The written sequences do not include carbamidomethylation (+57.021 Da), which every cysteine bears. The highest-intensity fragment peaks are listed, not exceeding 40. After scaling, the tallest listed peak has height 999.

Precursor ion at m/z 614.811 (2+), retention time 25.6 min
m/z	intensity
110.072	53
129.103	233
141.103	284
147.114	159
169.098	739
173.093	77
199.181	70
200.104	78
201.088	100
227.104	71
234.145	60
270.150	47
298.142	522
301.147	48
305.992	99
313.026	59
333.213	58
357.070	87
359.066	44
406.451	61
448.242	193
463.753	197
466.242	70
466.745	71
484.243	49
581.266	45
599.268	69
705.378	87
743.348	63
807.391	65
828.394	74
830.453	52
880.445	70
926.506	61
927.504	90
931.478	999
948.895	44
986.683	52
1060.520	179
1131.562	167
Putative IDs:
1. PAEPESAVDVSK 0.99
Chemical formula: C52H85N13O21
Calculated monoisotopic mass: 1227.5983 Da
Share of listed intensity explained: 75%
Bond coverage: 8 of 11
Protein's organism: Homo sapiens
Peak assignments: 147.11 y1 | 234.15 y2 | 333.21 y3 | 448.24 y4 | 705.38 y7 | 931.48 y9 | 466.24 y9^2+ | 1060.52 y10 | 1131.56 y11 | 169.10 b2 | 298.14 b3 | 129.10 y1-18 | 141.10 a2 | 270.15 a3 | 173.09 int. AE-28 | 201.09 int. AE | 227.10 int. EP | 484.24 int. PESAV | 599.27 int. PESAVD | 466.75 y9^2+ isotope

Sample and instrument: The biological source of the sample is Homo sapiens. Fragmentation used: HCD.